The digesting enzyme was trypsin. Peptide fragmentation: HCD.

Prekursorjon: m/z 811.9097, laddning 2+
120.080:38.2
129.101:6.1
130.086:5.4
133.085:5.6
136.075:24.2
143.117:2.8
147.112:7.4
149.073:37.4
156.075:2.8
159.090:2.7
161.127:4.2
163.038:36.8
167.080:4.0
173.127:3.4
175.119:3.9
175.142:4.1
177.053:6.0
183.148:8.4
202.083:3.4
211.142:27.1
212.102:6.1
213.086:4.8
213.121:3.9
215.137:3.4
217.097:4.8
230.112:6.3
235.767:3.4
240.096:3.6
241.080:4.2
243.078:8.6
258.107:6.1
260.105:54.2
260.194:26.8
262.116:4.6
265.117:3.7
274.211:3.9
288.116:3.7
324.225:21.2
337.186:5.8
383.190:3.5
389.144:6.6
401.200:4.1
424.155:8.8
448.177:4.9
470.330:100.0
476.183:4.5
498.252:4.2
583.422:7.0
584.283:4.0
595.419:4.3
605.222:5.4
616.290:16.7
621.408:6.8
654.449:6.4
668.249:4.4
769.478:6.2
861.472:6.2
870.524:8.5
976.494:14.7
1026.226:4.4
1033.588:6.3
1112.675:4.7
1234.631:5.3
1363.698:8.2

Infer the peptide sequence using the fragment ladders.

For precursor m/z 811.9097 and charge 2+: neutral mass 1621.805 Da.

From a start of water plus a proton (19.018), the y ions read from the C-terminal end:
y1 147.112: +128.094 = K
y2 260.194: +113.082 = L/I
y4 470.330: +210.136 = a mass that would fit L/I + P
y5 583.422: +113.092 = L/I
y6 654.449: +71.027 = A
y7 769.478: +115.029 = D
y8 870.524: +101.046 = T
y9 1033.588: +163.064 = Y
y(n) 1363.698: +330.110 = a gap, not read here
MH+ exceeds the last y ion by 259.11, corresponding to a mass that would fit C + R, or M + Q

b series from the N-terminal end, starting value H+ (1.007):
b2 260.105: +259.098 = a mass that would fit C + R, or M + Q
b3 389.144: +129.039 = E
b4 476.183: +87.039 = S

Between the cleavages of b 476.183 and y 1033.588, by the precursor mass: 114.05 = N

What the steps support is [259.098 Da]ESNYTDAL[210.136 Da]LK; they leave the rest open. Each L may be isoleucine.

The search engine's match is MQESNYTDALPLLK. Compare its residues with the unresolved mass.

MQ weighs 259.099, for the gap of 259.098.
PL weighs 210.137, for the gap of 210.136.
The peptide's calculated mass is 1621.802 Da.

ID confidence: 0.99
Matched peaks:
129.101 y1-18
130.086 y1-17
136.075 imm(Y)
147.112 y1
183.148 int. LP-28
211.142 int. LP
230.112 int. QE-28
240.096 int. QE-18
243.078 b2-17
258.107 int. QE
260.105 b2
260.194 y2
265.117 int. YT
288.116 int. TDA
324.225 int. LPL
389.144 b3
401.200 int. TDAL
470.330 y4
476.183 b4
583.422 y5
654.449 y6
769.478 y7
870.524 y8
1033.588 y9
1363.698 y12